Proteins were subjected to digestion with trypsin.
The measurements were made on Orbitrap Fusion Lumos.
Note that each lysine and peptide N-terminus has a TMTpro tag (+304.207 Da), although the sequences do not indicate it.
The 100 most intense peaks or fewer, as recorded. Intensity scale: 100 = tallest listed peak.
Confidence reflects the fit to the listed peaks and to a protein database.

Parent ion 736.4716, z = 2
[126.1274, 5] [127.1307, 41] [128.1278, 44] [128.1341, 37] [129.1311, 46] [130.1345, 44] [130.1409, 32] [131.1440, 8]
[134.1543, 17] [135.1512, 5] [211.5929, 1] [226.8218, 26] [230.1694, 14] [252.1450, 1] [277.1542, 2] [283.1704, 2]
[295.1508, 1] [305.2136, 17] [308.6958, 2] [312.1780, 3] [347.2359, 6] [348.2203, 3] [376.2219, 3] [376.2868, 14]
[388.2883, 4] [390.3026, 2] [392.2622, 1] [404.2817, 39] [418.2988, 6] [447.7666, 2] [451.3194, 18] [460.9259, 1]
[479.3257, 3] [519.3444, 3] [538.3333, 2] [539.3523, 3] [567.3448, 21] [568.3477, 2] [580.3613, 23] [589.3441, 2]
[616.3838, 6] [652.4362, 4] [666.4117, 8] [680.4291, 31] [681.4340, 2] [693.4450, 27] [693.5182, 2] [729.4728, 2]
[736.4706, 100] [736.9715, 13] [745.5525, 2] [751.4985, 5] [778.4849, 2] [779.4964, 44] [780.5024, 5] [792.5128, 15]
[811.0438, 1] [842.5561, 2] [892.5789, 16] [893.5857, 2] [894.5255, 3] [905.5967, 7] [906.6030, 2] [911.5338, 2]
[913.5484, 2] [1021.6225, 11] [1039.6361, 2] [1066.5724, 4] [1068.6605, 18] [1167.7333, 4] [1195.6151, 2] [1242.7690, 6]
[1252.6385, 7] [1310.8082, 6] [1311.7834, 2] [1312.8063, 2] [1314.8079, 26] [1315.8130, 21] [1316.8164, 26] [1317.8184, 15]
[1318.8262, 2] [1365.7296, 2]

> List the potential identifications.
VYLVIEK
Reliability: 99%

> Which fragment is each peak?
126.1274 (tag reporter) | 127.1307 (tag reporter) | 128.1278 (tag reporter) | 128.1341 (tag reporter) | 129.1311 (tag reporter) | 130.1345 (tag reporter) | 130.1409 (tag reporter) | 131.1440 (tag reporter) | 134.1543 (tag reporter) | 135.1512 (tag reporter) | 277.1542 (internal YL) | 305.2136 (intact tag) | 376.2219 (internal YLV) | 376.2868 (a1) | 404.2817 (b1) | 451.3194 (y1) | 539.3523 (a2) | 567.3448 (b2) | 568.3477 (b2 M+1) | 580.3613 (y2) | 652.4362 (a3) | 680.4291 (b3) | 681.4340 (b3 M+1) | 693.4450 (y3) | 736.4706 (p++) | 736.9715 (p++ M+1) | 751.4985 (a4) | 779.4964 (b4) | 780.5024 (b4 M+1) | 792.5128 (y4) | 892.5789 (b5) | 893.5857 (b5 M+1) | 905.5967 (y5) | 906.6030 (y5 M+1) | 1021.6225 (b6) | 1068.6605 (y6)

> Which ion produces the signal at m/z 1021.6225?
m/z 1021.6225 represents b6, namely the first 6 residues (VYLVIE), charge 1+.